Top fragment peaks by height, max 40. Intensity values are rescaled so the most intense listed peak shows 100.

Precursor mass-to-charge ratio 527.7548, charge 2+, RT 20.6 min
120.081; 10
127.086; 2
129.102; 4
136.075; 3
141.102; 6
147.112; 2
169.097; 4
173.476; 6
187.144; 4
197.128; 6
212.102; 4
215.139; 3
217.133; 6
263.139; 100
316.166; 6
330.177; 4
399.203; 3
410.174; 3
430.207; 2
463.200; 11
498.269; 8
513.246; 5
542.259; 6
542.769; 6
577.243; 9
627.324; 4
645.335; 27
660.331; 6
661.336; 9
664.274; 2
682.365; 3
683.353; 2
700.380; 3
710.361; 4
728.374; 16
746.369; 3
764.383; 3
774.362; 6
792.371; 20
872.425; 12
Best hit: K[+114.0429]SPAFM[+15.9949]PF
Reliability: high, 99%
Other possibilities: none found
Mods: a diglycine remnant of ubiquitin on K1 and oxidation on M6; Molecular formula: C49H71N11O13S; Theoretical neutral mass: 1053.4954 Da; Precursor mass error: -0.3 ppm; Backbone bonds with an ion: 4 of 7; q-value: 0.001; Protein: Cytochrome P450 2F2 (Cyp2f2, P33267); Protein positions: 422-429; Organism: Mus musculus; Neutral mass: 1053.495 Da; Order not shown by the fragments: K1-S2, P3-A4, P7-F8
Identified fragments: y2+ 263.139 | y3+ 410.174 | b2+ 330.177 | b4+ 498.269 | b5+ 645.335 | b6+ 792.371 | y6-CH4SO+ 661.336 | b5-H2O+ 627.324 | b6-CH4SO+ 728.374 | b6-H2O+ 774.362 | int(PA-CO) 141.102 | int(PA) 169.097 | int(PAF) 316.166 | int(PAFM[+15.9949]) 463.200 | F immonium 120.081

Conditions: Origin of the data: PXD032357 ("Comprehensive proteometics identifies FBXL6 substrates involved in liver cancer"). The sample was taken from Mus musculus. The proteins had been digested by trypsin. Instrument: Orbitrap Fusion; fragmentation: HCD.